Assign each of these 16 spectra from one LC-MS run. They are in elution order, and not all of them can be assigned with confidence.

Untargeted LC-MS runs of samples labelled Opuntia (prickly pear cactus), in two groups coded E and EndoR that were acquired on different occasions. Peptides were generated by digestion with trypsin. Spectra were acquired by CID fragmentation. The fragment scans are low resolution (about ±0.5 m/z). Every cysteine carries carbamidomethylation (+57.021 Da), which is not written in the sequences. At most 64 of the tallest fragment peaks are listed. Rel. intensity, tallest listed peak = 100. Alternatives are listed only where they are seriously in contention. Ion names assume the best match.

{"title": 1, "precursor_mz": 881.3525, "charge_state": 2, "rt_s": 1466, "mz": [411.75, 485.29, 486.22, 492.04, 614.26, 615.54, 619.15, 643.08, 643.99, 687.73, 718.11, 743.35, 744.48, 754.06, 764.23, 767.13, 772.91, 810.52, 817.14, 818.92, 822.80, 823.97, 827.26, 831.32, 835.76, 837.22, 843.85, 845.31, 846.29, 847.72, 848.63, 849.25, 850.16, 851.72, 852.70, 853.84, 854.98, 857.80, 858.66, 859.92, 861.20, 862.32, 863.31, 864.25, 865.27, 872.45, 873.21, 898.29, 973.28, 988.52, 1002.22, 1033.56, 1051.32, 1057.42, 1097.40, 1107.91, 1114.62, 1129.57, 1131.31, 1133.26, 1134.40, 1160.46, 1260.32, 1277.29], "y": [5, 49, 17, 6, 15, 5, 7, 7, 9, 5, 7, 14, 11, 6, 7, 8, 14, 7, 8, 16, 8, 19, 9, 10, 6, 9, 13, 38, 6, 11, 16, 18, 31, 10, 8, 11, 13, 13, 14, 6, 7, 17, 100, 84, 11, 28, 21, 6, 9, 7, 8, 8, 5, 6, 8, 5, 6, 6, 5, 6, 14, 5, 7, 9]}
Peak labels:
| m/z | ion |
|---|---|
| 485.29 | y4 |
| 614.26 | y5 |
| 743.35 | y6 |
| 973.28 | y8 |
| 1277.29 | b11 |
| 643.08 | b6-NH3 |
| 1002.22 | b9-NH3 |
| 1131.31 | b10-NH3 |
| 1260.32 | b11-NH3 |
| 872.45 | precursor-H2O++ |
| 486.22 | y4 isotope |
Suggested sequence: QEGDDDEDDEEPIQK, probability 90%
Modifications: none; Mass error: +2.5 ppm; Bond coverage: 4 of 14; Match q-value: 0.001; Order taken from the database: Q1-E7, P12-K15

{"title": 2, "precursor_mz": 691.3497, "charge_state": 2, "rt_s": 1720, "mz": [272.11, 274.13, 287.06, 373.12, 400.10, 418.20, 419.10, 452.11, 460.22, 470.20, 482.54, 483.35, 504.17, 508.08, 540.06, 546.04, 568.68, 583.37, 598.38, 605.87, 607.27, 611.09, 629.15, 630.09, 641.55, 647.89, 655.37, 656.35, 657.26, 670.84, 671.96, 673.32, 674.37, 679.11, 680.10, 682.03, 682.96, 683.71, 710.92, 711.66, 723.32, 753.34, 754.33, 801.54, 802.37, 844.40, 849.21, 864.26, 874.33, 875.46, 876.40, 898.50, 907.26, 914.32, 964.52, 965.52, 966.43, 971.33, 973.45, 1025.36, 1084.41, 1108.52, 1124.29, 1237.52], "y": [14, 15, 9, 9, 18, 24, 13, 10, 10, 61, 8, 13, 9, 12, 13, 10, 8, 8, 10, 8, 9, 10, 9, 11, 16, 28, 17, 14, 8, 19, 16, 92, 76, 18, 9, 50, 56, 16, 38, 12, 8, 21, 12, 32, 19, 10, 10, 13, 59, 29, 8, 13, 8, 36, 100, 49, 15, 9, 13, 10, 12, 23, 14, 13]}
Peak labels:
| m/z | ion |
|---|---|
| 272.11 | y2 |
| 460.22 | y4 |
| 656.35 | y6 |
| 753.34 | y7 |
| 964.52 | y10 |
| 1108.52 | y12 |
| 274.13 | b2 |
| 418.20 | b4 |
| 629.15 | b7 |
| 400.10 | b4-H2O |
| 682.03 | precursor-H2O++ |
| 754.33 | y7 isotope |
| 965.52 | y10 isotope |
Suggested sequence: LCGSPGGPPVTSPR, probability 45% or ICGSPGGPPVTSPR, probability 45%
The I/L forms fit the peaks equally well.

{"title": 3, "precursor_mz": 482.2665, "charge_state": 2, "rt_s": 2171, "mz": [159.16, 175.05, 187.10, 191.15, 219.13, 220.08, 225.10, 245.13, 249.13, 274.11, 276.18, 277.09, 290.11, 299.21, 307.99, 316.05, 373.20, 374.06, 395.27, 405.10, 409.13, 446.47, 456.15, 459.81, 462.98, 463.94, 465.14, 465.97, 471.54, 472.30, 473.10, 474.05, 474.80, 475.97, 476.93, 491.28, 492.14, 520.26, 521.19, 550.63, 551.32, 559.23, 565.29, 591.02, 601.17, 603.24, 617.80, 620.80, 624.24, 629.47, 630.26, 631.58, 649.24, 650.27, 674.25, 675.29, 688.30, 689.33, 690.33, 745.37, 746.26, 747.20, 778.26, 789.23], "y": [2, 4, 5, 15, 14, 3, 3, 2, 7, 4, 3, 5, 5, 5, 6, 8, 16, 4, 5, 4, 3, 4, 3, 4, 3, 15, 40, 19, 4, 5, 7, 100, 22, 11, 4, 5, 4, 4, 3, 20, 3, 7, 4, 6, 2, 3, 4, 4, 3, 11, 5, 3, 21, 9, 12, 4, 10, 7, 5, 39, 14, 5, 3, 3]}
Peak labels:
| m/z | ion |
|---|---|
| 175.05 | y1 |
| 274.11 | y2 |
| 373.20 | y3 |
| 472.30 | y4 |
| 559.23 | y5 |
| 674.25 | y6 |
| 745.37 | y7 |
| 219.13 | b2 |
| 290.11 | b3 |
| 405.10 | b4 |
| 789.23 | b8 |
| 191.15 | a2 |
| 374.06 | y3 isotope |
| 675.29 | y6 isotope |
| 746.26 | y7 isotope |
Suggested sequence: AFADSVVVR, probability 99%
Modifications: none; Mass error: -0.1 ppm; Bond coverage: 7 of 8; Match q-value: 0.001; Order taken from the database: A1-F2

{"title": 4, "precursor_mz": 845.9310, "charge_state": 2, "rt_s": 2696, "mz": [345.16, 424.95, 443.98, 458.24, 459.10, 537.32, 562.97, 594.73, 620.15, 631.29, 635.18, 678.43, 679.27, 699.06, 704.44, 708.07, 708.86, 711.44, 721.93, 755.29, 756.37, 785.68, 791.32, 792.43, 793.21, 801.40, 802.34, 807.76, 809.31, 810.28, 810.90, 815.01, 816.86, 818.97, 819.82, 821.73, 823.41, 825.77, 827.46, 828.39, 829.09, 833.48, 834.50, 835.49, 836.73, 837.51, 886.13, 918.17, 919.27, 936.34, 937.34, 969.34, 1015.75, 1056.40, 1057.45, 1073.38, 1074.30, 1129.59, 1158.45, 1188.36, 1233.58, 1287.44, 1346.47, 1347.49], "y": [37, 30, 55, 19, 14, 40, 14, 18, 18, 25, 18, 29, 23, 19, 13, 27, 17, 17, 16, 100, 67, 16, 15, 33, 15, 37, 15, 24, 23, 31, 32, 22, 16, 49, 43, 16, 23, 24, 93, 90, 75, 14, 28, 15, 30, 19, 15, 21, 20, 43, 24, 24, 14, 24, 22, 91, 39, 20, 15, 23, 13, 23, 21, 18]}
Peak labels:
| m/z | ion |
|---|---|
| 345.16 | y3 |
| 458.24 | y4 |
| 755.29 | y7 |
| 969.34 | y9 |
| 1056.40 | y10 |
| 708.07 | y13++ |
| 635.18 | b5 |
| 936.34 | b8 |
| 1233.58 | b11 |
| 1346.47 | b12 |
| 836.73 | precursor-H2O++ |
| 937.34 | b8 isotope |
| 1347.49 | b12 isotope |
Suggested sequence: YLQETSDVPAELPTK, probability 99%
Modifications: none; Mass error: +0.8 ppm; Bond coverage: 6 of 14; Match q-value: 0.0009; Order taken from the database: Y1-L2, Q3-T5, D7-V8, P9-E11, P13-K15

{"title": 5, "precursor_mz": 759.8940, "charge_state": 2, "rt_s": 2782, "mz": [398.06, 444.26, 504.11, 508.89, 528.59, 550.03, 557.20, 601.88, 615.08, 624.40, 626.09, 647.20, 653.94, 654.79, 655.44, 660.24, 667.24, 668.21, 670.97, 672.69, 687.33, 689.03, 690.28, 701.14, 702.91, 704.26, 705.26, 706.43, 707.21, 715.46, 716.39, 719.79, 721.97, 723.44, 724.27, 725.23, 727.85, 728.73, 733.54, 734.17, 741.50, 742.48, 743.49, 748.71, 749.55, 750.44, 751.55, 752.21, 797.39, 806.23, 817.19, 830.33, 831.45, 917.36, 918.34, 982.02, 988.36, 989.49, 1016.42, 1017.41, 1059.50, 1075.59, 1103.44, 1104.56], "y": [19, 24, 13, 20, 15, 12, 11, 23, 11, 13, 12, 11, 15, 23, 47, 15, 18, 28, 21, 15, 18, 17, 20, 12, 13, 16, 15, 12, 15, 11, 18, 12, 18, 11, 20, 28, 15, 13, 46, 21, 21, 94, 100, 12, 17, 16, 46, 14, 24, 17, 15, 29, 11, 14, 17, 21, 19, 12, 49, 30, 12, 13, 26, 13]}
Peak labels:
| m/z | ion |
|---|---|
| 444.26 | y4 |
| 733.54 | y7 |
| 830.33 | y8 |
| 917.36 | y9 |
| 988.36 | y10 |
| 1059.50 | y11 |
| 831.45 | y8 isotope |
| 989.49 | y10 isotope |
Suggested sequence: ESATAAASPAAFPSLK, probability 90%
Modifications: none; Mass error: +0.6 ppm; Bond coverage: 6 of 15; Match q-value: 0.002; Order taken from the database: E1-A5, A10-F12, P13-K16

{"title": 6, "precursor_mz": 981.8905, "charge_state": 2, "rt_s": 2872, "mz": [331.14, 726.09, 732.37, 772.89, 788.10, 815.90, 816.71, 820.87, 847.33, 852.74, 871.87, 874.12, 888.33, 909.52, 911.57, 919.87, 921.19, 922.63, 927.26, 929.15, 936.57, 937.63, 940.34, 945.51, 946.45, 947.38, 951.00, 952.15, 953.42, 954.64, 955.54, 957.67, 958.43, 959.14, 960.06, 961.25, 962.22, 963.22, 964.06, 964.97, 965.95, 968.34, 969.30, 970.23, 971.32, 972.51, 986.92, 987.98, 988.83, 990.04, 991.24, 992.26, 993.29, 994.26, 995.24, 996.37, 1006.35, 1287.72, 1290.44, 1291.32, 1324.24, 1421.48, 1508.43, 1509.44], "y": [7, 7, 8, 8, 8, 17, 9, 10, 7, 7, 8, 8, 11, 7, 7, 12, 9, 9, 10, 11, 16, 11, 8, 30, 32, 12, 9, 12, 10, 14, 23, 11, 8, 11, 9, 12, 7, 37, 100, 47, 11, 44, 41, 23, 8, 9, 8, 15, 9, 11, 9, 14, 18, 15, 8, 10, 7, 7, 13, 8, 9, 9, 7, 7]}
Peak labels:
| m/z | ion |
|---|---|
| 331.14 | y3 |
| 888.33 | y8 |
| 1290.44 | y12 |
| 1421.48 | y13 |
| 1508.43 | y14 |
| 871.87 | y16++ |
| 1291.32 | y12 isotope |
| 1509.44 | y14 isotope |
Suggested sequence: YGSFSMGDDDYGSSYPSK, probability 90%
Modifications: none; Mass error: +2.0 ppm; Bond coverage: 6 of 17; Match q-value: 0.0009; Order taken from the database: Y1-G2, S3-F4, G7-D10, Y11-Y15, P16-K18

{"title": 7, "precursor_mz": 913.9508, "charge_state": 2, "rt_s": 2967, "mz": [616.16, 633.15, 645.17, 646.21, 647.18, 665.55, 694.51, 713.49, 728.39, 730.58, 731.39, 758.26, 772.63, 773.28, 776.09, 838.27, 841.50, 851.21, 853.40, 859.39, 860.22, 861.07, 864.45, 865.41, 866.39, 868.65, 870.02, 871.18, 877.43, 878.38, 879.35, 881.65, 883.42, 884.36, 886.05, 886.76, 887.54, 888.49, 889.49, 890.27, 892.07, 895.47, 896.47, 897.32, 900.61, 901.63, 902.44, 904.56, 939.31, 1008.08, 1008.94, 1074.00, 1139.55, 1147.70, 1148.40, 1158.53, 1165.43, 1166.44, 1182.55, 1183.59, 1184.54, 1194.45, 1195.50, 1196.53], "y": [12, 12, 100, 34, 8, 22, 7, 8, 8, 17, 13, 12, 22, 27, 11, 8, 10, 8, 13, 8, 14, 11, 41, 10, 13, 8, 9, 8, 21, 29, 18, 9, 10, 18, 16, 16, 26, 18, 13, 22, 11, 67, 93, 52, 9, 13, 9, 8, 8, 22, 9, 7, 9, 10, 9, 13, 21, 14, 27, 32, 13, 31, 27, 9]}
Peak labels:
| m/z | ion |
|---|---|
| 645.17 | y5 |
| 758.26 | y6 |
| 1194.45 | y10 |
| 633.15 | b5 |
| 1182.55 | b10 |
| 616.16 | b5-NH3 |
| 713.49 | b6-NH3 |
| 939.31 | b8-NH3 |
| 1165.43 | b10-NH3 |
| 646.21 | y5 isotope |
| 1166.44 | b10-NH3 isotope |
| 1195.50 | y10 isotope |
Suggested sequence: YLQNNPPELIPEEDR, probability 90%
Modifications: none; Mass error: +1.3 ppm; Bond coverage: 3 of 14; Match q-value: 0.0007; Order taken from the database: Y1-N5, P6-L9, P11-R15

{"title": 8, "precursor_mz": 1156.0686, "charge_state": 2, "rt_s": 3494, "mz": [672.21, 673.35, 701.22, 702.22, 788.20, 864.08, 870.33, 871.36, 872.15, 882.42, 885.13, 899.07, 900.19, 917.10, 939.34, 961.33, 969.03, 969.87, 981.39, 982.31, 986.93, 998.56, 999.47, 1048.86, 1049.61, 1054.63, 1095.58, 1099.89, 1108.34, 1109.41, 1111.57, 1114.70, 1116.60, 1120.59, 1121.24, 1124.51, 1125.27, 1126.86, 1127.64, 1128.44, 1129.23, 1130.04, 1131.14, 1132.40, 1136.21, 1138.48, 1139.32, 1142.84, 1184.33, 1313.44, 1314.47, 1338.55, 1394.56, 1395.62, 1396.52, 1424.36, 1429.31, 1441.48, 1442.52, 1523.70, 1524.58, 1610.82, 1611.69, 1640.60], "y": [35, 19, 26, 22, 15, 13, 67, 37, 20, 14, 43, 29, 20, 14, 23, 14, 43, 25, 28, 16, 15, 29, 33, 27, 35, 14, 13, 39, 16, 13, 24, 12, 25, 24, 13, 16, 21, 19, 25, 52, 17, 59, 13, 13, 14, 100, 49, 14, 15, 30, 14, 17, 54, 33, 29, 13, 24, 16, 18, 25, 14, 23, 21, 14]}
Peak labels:
| m/z | ion |
|---|---|
| 672.21 | y6 |
| 870.33 | y8 |
| 998.56 | y9 |
| 1127.64 | y10 |
| 1394.56 | y13 |
| 1523.70 | y14 |
| 1610.82 | y15 |
| 701.22 | b7 |
| 788.20 | b8 |
| 917.10 | b9 |
| 1184.33 | b12 |
| 1313.44 | b13 |
| 1441.48 | b14 |
| 981.39 | y9-NH3 |
| 673.35 | y6 isotope |
| 871.36 | y8 isotope |
| 982.31 | y9-NH3 isotope |
| 1314.47 | b13 isotope |
| 1395.62 | y13 isotope |
| 1524.58 | y14 isotope |
| 1611.69 | y15 isotope |
Suggested sequence: DVGDSNLSEGPIEQPTPLSEVK, probability 90%
Modifications: none; Mass error: -0.0 ppm; Bond coverage: 7 of 21; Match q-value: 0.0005; Order taken from the database: D1-L7, G10-I12, P15-T16, P17-K22

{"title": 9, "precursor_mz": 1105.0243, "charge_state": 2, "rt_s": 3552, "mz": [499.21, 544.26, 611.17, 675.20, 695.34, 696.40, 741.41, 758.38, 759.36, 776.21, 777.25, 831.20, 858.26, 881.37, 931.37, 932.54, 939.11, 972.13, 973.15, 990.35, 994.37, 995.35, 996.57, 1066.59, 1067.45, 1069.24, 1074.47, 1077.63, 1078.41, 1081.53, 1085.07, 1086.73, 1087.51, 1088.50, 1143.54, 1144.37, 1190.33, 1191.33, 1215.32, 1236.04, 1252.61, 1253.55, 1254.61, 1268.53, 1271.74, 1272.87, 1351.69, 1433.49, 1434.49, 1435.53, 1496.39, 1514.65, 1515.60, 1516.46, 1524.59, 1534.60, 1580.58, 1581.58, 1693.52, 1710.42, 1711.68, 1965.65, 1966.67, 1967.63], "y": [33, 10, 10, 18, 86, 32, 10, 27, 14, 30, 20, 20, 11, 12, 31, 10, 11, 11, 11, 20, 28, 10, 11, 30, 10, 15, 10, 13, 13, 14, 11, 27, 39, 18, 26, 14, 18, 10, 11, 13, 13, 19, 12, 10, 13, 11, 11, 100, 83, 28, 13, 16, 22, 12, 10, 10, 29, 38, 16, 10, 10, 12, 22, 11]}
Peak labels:
| m/z | ion |
|---|---|
| 675.20 | y7 |
| 831.20 | y9 |
| 994.37 | y10 |
| 1433.49 | y14 |
| 1580.58 | y15 |
| 776.21 | b7 |
| 1215.32 | b11 |
| 1534.60 | b14 |
| 1965.65 | b19 |
| 499.21 | b5-NH3 |
| 611.17 | b6-H2O |
| 758.38 | b7-H2O |
| 759.36 | b7-H2O isotope |
| 995.35 | y10 isotope |
| 1434.49 | y14 isotope |
Suggested sequence: TSQQALFPDNIYGVDSGGDPK, probability 90%
Modifications: none; Mass error: +0.3 ppm; Bond coverage: 6 of 20; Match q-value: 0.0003; Order taken from the database: T1-L6, P8-I11, G13-V14, D15-D19, P20-K21

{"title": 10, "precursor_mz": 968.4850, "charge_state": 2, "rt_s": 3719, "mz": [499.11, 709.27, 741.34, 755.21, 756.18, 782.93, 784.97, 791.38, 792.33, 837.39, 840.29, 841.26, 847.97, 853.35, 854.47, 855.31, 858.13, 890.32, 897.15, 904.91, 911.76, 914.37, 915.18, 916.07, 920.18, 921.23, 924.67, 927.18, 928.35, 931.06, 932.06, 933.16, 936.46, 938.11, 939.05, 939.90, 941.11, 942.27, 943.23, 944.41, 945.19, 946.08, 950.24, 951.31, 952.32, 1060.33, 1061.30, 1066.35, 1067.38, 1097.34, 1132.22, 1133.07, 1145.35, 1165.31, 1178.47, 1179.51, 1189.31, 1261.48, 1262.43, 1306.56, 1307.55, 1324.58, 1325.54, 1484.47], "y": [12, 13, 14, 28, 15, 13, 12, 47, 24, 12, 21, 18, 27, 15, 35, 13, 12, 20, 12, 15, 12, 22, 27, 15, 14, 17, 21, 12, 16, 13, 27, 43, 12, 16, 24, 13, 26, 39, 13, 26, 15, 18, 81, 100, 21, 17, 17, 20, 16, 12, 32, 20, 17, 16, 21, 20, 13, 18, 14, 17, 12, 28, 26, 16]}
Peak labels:
| m/z | ion |
|---|---|
| 791.38 | y7 |
| 1178.47 | y10 |
| 1306.56 | y11 |
| 911.76 | y16++ |
| 1145.35 | b10 |
| 741.34 | b7-NH3 |
| 792.33 | y7 isotope |
| 1307.55 | y11 isotope |
Suggested sequence: NMGIDVQCQVPLYVATK, probability 90%
Modifications: only the fixed ones; Mass error: -2.0 ppm; Bond coverage: 4 of 16; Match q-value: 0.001; Order taken from the database: M2-V6, C8-V10, P11-K17

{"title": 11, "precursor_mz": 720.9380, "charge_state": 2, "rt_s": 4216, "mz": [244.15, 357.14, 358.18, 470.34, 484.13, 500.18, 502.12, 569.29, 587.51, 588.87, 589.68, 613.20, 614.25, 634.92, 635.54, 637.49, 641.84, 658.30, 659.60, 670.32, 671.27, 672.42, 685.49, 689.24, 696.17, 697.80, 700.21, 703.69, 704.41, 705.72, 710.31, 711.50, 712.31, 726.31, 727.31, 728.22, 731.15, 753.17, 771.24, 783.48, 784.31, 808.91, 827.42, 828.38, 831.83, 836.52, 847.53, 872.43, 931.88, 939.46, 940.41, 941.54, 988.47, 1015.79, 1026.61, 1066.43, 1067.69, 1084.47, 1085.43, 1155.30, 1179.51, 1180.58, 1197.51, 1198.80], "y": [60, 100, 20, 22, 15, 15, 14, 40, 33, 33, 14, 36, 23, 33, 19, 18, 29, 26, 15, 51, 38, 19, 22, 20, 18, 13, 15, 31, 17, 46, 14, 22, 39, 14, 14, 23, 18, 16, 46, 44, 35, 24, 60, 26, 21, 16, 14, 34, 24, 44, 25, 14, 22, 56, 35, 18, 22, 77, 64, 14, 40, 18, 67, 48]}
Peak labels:
| m/z | ion |
|---|---|
| 244.15 | y2 |
| 357.14 | y3 |
| 569.29 | y5 |
| 670.32 | y6 |
| 783.48 | y7 |
| 939.46 | y9 |
| 1026.61 | y10 |
| 634.92 | y12++ |
| 685.49 | y13++ |
| 502.12 | b5 |
| 658.30 | b7 |
| 771.24 | b8 |
| 872.43 | b9 |
| 1084.47 | b11 |
| 1197.51 | b12 |
| 484.13 | b5-H2O |
| 753.17 | b8-H2O |
| 1066.43 | b11-H2O |
| 470.34 | y4 or y9++ |
| 358.18 | y3 isotope |
| 940.41 | y9 isotope |
| 1085.43 | b11 isotope |
Suggested sequence: ATLESGVLTVIIPK, probability 99%
Modifications: none; Mass error: +1.1 ppm; Bond coverage: 9 of 13; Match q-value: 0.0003; Order taken from the database: L3-E4, G6-V7, V10-I11, P13-K14

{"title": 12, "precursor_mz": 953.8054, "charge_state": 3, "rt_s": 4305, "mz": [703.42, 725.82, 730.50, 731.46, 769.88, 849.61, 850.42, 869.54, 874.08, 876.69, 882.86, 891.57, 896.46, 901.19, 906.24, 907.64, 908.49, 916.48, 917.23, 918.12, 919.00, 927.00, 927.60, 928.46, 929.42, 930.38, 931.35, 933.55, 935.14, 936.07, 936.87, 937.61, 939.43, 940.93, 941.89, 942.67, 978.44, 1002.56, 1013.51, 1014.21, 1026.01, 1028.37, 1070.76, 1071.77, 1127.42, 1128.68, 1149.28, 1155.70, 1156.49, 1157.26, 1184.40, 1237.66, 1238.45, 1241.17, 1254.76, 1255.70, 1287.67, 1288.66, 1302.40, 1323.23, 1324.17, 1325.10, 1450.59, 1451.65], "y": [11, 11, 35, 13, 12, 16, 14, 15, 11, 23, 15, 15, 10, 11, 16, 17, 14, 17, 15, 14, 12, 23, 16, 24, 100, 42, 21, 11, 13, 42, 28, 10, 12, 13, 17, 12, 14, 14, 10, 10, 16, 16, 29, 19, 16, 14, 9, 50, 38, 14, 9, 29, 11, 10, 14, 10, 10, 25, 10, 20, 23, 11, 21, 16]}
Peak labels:
| m/z | ion |
|---|---|
| 929.42 | y8 |
| 1028.37 | y9 |
| 928.46 | y16++ |
| 1013.51 | y18++ |
| 1070.76 | y19++ |
| 1155.70 | y21++ |
| 1323.23 | y24++ |
| 916.48 | b17++ |
| 1127.42 | y10 or y20++ |
| 1287.67 | y11 or y23++ |
| 930.38 | y8 isotope |
Suggested sequence: TLATYGINAVCTHLGCVVPWNAAENK, probability 90%
Modifications: only the fixed ones; Mass error: +3.5 ppm; Bond coverage: 7 of 25; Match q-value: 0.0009; Order taken from the database: T1-L2, A3-Y5, G6-I7, A9-V10, C11-V17, P19-K26

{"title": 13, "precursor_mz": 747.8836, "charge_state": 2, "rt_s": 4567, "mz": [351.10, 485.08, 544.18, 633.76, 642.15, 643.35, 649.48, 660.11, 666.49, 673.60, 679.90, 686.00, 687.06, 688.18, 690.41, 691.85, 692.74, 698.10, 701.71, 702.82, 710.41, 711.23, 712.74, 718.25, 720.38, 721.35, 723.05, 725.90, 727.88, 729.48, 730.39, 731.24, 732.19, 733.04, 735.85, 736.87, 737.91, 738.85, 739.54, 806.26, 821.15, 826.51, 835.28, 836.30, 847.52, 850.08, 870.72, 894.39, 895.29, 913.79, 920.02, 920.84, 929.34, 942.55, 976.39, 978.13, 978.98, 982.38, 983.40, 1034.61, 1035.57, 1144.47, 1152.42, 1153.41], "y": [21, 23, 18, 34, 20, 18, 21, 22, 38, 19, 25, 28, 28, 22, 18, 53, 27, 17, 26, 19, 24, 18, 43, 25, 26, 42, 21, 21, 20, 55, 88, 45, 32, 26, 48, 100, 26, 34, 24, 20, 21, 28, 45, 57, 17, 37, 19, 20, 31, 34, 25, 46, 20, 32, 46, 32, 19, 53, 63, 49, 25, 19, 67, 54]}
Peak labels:
| m/z | ion |
|---|---|
| 351.10 | y3 |
| 721.35 | y6 |
| 835.28 | y7 |
| 982.38 | y8 |
| 1152.42 | y10 |
| 690.41 | y13++ |
| 660.11 | b7 |
| 1144.47 | b11 |
| 642.15 | b7-H2O |
| 485.08 | a6 |
| 738.85 | precursor-H2O++ |
| 1153.41 | y10 isotope |
Suggested sequence: DGGIGLFNQLEGFK, probability 90%
Modifications: none; Mass error: +0.8 ppm; Bond coverage: 6 of 13; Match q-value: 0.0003; Order taken from the database: G2-I4, G5-L6, Q9-E11, G12-K14

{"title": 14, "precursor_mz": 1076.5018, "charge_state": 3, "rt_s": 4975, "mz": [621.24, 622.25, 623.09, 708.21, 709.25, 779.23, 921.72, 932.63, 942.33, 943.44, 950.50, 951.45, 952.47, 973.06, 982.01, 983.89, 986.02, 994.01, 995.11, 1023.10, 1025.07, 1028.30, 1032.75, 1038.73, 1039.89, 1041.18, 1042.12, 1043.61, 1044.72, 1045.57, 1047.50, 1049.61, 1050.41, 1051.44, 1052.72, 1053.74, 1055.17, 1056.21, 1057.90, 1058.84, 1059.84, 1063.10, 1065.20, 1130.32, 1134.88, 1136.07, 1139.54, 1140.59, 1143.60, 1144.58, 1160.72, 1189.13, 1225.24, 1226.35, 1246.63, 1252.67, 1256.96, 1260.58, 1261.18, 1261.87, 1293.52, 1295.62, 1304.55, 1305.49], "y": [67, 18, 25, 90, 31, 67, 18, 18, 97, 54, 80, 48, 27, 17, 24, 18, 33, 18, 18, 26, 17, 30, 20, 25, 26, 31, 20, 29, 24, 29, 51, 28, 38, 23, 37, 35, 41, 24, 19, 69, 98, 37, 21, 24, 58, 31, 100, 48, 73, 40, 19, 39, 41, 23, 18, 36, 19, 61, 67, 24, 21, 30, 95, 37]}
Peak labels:
| m/z | ion |
|---|---|
| 621.24 | y5 |
| 708.21 | y6 |
| 779.23 | y7 |
| 942.33 | y8 |
| 1139.54 | y20++ |
| 1189.13 | y21++ |
| 1038.73 | y27+++ |
| 950.50 | b8 |
| 1047.50 | b9 |
| 986.02 | b17++ |
| 1043.61 | b18++ |
| 1143.60 | b20++ |
| 1225.24 | b21++ |
| 1260.58 | b22++ |
| 1304.55 | b23++ |
| 622.25 | y5 isotope |
| 709.25 | y6 isotope |
| 943.44 | y8 isotope |
| 951.45 | b8 isotope |
Suggested sequence: LLFLHVQVPDEDGFNDMDSIYASPDDFK, probability 90%
Modifications: none; Mass error: +1.0 ppm; Bond coverage: 10 of 27; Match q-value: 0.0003; Order taken from the database: L2-Q7, D10-M17, S19-I20, P24-K28

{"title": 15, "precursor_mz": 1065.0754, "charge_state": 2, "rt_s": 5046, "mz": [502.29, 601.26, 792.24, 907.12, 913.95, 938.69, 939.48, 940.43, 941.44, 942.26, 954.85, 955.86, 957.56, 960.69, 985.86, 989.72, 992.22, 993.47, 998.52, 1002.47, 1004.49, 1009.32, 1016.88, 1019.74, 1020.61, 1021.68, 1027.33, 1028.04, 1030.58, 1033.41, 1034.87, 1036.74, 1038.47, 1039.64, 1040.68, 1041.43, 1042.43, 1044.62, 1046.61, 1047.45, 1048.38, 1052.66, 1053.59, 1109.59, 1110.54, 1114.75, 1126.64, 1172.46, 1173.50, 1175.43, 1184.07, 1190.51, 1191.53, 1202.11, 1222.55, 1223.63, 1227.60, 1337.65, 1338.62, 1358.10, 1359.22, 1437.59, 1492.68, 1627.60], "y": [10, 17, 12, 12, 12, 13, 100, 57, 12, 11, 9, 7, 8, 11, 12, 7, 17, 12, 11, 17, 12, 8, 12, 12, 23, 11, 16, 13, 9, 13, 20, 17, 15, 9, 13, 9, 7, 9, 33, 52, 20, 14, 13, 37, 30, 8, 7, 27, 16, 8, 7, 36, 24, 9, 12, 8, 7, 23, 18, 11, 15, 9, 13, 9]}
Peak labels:
| m/z | ion |
|---|---|
| 502.29 | y4 |
| 601.26 | y5 |
| 939.48 | y8 |
| 1052.66 | y9 |
| 1109.59 | y10 |
| 1222.55 | y11 |
| 1337.65 | y12 |
| 1036.74 | y19++ |
| 792.24 | b8 |
| 1190.51 | b12 |
| 1002.47 | b10-H2O |
| 1172.46 | b12-H2O |
| 940.43 | y8 isotope |
| 1110.54 | y10 isotope |
| 1191.53 | b12 isotope |
| 1223.63 | y11 isotope |
| 1338.62 | y12 isotope |
Suggested sequence: GTFGAQMVDLGLPQIVQNLK, probability 90%
Modifications: none; Mass error: +0.6 ppm; Bond coverage: 8 of 19; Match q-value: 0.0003; Order taken from the database: T2-V8, P13-I15, Q17-K20

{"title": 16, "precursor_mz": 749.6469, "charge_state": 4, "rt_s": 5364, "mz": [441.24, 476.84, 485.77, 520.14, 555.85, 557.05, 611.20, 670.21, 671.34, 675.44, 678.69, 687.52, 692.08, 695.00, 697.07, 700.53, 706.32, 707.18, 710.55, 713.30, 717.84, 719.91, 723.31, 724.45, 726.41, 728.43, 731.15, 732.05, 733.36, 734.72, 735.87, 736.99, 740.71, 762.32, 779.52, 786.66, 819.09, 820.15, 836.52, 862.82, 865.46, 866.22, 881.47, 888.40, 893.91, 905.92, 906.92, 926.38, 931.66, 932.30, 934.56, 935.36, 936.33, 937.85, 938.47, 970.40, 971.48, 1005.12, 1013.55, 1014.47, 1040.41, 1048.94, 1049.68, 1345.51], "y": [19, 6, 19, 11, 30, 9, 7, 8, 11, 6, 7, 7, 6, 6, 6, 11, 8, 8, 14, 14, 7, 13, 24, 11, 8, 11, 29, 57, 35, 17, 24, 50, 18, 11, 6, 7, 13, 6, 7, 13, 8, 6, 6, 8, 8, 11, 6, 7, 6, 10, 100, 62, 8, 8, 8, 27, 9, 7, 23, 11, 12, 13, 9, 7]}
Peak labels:
| m/z | ion |
|---|---|
| 819.09 | y14++ |
| 862.82 | y15++ |
| 905.92 | y16++ |
| 934.56 | y17++ |
| 1013.55 | y19++ |
| 1048.94 | y20++ |
| 736.99 | b17++ |
| 786.66 | b18++ |
| 881.47 | b10-H2O |
| 671.34 | b16-H2O++ |
| 970.40 | b11 or y18++ |
Suggested sequence: LALSTAIASAASAGSSIVVEEFGDKFTQPK, probability 90%
Modifications: none; Mass error: +1.2 ppm; Bond coverage: 8 of 29; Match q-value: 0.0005; Order taken from the database: L1-A10, S12-A13, V19-K30